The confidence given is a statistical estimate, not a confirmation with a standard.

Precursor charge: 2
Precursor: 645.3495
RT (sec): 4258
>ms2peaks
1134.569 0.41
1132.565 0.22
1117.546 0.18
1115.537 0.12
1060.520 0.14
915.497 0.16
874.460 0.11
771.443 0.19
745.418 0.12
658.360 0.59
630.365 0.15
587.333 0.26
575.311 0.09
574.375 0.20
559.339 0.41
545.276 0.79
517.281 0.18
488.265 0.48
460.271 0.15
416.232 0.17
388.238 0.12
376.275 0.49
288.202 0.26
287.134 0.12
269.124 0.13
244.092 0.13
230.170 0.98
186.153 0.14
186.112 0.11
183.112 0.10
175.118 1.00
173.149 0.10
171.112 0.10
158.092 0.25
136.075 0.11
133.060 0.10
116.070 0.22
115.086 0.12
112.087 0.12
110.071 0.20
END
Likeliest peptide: [TMT6plex]-GEEILSGAQ[Deamidated]R [almost certain]
Molecular formula: C51[13C]4H93N14[15N]O20
Theoretical neutral mass: 1288.6826 Da
Precursor error: +1.4 ppm
Explained intensity: 50%
Backbone bonds with an ion: 6 of 9
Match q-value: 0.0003
Protein's organism: Homo sapiens
Stretches of unproven order: G1-E2, S6-G7, A8-Q9
Fragment annotation: 112.087 = immonium R-NH3, 158.092 = y1-NH3, 175.118 = y1, 230.170 = tag ion, 287.134 = y2-NH3, 388.238 = a2, 416.232 = b2, 517.281 = a3, 545.276 = b3, 630.365 = a4, 658.360 = b4, 745.418 = y7, 771.443 = b5, 874.460 = y8, 915.497 = b7

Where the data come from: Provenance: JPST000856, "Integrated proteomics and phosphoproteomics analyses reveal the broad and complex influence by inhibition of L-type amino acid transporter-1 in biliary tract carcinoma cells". Sampled organism(s): Homo sapiens. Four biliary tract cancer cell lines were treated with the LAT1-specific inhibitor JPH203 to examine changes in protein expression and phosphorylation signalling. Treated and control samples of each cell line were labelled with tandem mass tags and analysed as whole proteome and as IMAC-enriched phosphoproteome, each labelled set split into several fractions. Conditions of this sample: strain: HuCCT1; material: biliary tract cancer cells; extract: whole proteome. Digestion: trypsin. The peptides were measured on Q Exactive.